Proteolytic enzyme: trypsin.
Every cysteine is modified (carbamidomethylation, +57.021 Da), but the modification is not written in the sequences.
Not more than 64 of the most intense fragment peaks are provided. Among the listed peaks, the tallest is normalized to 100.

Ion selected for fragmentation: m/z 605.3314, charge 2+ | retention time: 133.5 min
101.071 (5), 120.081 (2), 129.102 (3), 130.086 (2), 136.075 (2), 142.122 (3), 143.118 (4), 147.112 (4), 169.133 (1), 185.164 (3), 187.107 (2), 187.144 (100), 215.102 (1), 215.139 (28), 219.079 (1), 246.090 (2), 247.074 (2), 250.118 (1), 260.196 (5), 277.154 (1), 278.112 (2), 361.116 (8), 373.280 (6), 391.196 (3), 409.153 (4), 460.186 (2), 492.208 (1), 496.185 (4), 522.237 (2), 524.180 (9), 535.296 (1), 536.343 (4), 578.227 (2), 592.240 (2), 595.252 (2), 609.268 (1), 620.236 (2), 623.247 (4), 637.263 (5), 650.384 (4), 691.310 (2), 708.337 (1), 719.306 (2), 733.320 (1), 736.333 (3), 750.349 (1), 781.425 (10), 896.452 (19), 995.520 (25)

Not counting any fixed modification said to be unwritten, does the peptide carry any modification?
Nope.

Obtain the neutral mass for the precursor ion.
First m/z − 1.00728, then × 2: 1208.648 Da.

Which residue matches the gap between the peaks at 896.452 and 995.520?
The residue matching the gap of 99.068 is valine (V), residue mass 99.068.

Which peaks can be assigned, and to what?
129.102 [y1-H2O], 130.086 [y1-NH3], 136.075 [imm(Y)], 147.112 [y1], 187.107 [internal-VD-CO], 187.144 [a2], 215.102 [internal-VD], 215.139 [b2], 219.079 [internal-DM-CO], 246.090 [internal-MN], 247.074 [internal-DM], 250.118 [internal-NY-CO], 260.196 [y2], 277.154 [internal-YL], 278.112 [internal-NY], 361.116 [internal-DMN], 373.280 [y3], 391.196 [internal-NYL], 409.153 [internal-MNY], 460.186 [internal-VDMN], 522.237 [internal-MNYL], 524.180 [internal-DMNY], 536.343 [y4], 650.384 [y5], 781.425 [y6], 896.452 [y7], 995.520 [y8]

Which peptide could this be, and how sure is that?
TLVDMNYLLK 0.99

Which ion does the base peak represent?
For m/z 187.144, the assignment is a2: the first 2 residues (TL), charge 1+, minus CO.

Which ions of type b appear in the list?
b2.

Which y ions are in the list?
y1, y2, y3, y4, y5, y6, y7 and y8.